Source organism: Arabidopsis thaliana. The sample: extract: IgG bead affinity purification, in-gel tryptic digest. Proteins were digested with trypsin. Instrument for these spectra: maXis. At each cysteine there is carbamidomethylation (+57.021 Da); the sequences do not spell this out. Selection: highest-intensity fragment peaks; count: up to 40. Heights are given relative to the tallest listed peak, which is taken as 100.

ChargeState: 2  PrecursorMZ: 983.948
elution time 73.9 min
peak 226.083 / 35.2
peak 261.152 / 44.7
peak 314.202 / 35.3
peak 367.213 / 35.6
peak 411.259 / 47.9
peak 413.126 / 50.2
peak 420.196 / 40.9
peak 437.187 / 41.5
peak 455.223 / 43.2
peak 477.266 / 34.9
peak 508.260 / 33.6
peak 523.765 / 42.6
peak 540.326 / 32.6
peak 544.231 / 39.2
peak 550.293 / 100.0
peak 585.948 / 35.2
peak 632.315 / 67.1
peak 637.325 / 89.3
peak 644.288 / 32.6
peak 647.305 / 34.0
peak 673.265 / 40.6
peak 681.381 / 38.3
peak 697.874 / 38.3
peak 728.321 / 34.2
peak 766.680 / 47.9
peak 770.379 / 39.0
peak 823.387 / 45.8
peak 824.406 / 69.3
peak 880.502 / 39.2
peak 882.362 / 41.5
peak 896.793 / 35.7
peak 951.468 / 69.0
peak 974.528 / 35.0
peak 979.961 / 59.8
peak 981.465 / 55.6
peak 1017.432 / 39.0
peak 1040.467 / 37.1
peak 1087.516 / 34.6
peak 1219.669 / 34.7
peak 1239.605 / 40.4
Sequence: SYWTESYVQWSPIGTY, probability 70%
Measured neutral mass: 1965.881 Da
Peaks accounted for: 437.187 is b3 | 550.293 is y5 | 637.325 is y6 | 951.468 is y8